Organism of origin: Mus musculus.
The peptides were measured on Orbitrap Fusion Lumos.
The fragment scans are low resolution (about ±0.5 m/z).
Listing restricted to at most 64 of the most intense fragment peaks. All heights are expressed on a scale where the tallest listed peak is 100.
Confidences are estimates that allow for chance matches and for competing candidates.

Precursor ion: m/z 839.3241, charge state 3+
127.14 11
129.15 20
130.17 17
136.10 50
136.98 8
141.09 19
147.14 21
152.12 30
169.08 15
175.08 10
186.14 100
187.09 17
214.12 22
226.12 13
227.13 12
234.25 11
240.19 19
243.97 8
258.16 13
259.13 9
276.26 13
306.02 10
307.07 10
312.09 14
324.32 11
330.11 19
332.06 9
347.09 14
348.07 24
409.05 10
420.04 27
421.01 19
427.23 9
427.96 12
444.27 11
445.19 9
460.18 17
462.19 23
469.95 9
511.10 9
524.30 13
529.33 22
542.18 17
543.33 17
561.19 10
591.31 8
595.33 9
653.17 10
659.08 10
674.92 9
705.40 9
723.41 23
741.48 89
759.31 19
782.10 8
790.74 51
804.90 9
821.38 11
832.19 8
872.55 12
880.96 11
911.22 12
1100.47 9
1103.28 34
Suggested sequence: NVGEEEDEERGS(+79.97)AEDAQEDAEK, 0.99
Mods: phosphorylation on S12
Molecular formula: C94H147N28O51P
Monoisotopic mass: 2514.9508 Da
Error: -0.1 ppm
Bonds covered: 10 of 21
From protein: Protein CLEC16A (Clec16a, Q80U30)
Species: Mus musculus
Precursor neutral mass: 2514.950 Da
Order taken from the database: N1-V2, E6-D7, E8-A13, E14-Q17
Marked peaks: 129.15: y1-H2O | 136.10: b3²⁺ | 147.14: y1 | 186.14: a2 | 214.12: b2 | 258.16: y2-H2O | 276.26: y2 | 347.09: y3 | 462.19: y4 | 529.33: b5 | 591.31: y5 | 741.48: b13²⁺ | 872.55: y15²⁺ | 880.96: y16-H3PO4²⁺ | 1103.28: y20-H3PO4²⁺